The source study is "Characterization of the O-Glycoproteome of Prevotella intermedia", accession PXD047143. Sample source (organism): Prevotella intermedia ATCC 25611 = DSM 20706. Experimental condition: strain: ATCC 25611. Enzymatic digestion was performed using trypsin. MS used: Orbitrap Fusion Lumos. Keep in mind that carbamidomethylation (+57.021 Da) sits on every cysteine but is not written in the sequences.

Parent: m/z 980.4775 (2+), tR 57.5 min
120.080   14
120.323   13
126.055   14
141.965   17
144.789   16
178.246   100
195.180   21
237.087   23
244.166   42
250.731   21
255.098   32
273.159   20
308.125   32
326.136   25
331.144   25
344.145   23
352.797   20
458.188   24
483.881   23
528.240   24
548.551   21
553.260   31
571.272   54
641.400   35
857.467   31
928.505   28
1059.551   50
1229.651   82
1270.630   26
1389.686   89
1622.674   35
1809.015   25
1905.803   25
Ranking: {"(+42.01)-ETANLCGIMASELGLNPK": "probable"}
Formula: C82H138N22O29S2
Precursor error: -1.9 ppm
Cleavages seen: 9 of 17
From protein: Ribonuclease Y (rny, A0A2M8TSH2)
Protein positions: 334-351
Taxon: Prevotella intermedia
Fragment matches: y_2 (244.166), b_2-H2O (255.098), b_3-H2O (326.136), internal LCG (331.144), b_3 (344.145), b_4 (458.188), b_5-H2O (553.260), b_5 (571.272), y_6 (641.400), y_8 (857.467), y_9 (928.505), y_10 (1059.551), y_12 (1229.651), y_13 (1389.686)